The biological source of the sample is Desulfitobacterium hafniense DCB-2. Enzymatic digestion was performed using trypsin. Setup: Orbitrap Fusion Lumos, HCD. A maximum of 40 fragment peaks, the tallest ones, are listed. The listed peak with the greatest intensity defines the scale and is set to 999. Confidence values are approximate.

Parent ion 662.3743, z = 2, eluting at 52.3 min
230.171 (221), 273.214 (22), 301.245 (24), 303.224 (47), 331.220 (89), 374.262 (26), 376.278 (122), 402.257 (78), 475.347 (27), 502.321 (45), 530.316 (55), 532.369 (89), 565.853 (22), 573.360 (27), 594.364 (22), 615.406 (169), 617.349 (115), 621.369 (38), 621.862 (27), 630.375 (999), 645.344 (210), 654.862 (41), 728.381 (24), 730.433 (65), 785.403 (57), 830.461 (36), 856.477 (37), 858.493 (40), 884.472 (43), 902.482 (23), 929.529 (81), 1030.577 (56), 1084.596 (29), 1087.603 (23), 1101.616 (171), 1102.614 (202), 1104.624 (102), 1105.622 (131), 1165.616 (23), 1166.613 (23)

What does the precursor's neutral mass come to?
Using (m/z − 1.00728) × 2, the mass is 1322.734 Da.

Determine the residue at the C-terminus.
It is lysine (K).

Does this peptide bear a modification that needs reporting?
Yes. What should be reported: a TMT 6/10/11-plex tag on the N-terminus, oxidation on M5 and a TMT 6/10/11-plex tag on K8.

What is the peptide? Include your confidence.
1. (tmt)-TAQDM(ox)GVK(tmt) | confident, 99%

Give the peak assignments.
{"prec-CH4SO^2": 630.375, "tag ion": 230.171, "b4": 645.344, "y4-CH4SO": 615.406, "y1": 376.278, "a4": 617.349, "y3": 532.369, "b1": 331.220, "y7-CH4SO": 929.529, "b2": 402.257, "y5-CH4SO": 730.433, "b6-CH4SO": 785.403, "b3": 530.316, "a1": 303.224, "a3": 502.321, "b7-CH4SO": 884.472, "y6-CH4SO": 858.493, "y2": 475.347, "a2": 374.262, "b5-CH4SO": 728.381}